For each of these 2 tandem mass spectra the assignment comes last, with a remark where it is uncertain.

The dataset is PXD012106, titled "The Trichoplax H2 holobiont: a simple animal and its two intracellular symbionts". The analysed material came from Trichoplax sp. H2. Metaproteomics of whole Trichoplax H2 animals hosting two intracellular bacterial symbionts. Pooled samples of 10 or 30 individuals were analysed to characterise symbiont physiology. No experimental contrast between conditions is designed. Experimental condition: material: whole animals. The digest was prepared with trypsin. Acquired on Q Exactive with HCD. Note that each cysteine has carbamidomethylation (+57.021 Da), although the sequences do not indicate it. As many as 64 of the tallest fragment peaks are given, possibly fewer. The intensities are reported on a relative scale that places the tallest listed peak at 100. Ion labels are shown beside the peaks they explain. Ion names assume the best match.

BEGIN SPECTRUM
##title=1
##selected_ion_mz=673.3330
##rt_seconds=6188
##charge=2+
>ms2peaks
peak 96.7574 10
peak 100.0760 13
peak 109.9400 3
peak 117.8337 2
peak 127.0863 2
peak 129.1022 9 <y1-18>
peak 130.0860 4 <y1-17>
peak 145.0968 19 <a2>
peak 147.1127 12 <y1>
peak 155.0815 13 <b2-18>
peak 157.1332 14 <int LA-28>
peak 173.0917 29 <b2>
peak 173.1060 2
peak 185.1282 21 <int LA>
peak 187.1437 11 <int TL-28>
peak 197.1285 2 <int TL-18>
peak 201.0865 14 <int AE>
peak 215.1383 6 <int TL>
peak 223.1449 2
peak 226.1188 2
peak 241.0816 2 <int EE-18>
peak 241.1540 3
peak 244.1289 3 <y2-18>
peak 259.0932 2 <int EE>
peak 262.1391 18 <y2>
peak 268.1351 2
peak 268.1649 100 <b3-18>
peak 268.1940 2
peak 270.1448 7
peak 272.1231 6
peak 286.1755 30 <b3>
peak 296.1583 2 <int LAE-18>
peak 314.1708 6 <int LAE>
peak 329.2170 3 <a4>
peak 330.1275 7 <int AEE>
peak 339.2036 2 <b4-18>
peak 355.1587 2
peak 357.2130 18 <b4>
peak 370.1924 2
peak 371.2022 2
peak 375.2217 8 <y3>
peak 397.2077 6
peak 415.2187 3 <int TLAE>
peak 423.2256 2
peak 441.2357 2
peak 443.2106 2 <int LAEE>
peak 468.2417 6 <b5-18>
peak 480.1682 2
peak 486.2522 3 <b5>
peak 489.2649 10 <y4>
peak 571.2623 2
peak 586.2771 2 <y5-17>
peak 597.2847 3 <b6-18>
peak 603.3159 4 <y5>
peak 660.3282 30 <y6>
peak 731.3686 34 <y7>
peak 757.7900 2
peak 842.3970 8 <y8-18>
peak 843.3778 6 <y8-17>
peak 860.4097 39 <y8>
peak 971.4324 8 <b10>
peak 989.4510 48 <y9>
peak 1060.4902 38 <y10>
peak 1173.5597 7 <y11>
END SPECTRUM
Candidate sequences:
- ATLAEEAGNNLDK: 75%
- another sequence or form: 25%

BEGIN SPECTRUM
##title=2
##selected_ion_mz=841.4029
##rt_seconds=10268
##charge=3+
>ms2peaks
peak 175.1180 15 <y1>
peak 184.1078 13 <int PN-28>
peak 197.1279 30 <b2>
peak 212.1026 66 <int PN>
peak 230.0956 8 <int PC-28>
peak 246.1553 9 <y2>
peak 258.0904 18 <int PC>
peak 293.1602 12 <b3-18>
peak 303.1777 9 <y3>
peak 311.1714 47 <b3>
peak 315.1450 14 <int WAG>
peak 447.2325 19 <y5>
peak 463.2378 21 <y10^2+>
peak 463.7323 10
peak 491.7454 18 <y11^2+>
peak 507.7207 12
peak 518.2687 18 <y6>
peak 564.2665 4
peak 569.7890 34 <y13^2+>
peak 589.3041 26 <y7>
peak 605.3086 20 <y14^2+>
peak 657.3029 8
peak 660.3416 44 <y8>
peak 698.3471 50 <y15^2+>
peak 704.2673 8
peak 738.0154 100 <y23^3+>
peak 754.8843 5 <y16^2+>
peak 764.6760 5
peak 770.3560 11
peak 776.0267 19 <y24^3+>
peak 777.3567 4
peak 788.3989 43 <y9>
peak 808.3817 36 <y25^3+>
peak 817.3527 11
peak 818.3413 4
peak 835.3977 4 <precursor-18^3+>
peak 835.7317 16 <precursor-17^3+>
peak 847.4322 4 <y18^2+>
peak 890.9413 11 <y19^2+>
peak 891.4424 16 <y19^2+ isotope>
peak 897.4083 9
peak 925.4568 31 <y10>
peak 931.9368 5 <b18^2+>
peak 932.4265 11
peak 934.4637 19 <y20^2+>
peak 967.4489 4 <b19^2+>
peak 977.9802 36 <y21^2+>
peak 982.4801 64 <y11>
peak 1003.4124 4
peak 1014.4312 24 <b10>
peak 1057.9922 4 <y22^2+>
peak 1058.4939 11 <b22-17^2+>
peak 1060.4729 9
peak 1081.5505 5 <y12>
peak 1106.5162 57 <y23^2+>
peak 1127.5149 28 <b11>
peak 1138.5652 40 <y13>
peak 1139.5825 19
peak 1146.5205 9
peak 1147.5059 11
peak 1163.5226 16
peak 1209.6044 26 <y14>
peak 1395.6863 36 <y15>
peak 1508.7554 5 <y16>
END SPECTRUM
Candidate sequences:
- VPNPCSSSNAIWAGVGHQAAAGSGAR: 75%
- another sequence or form: 25%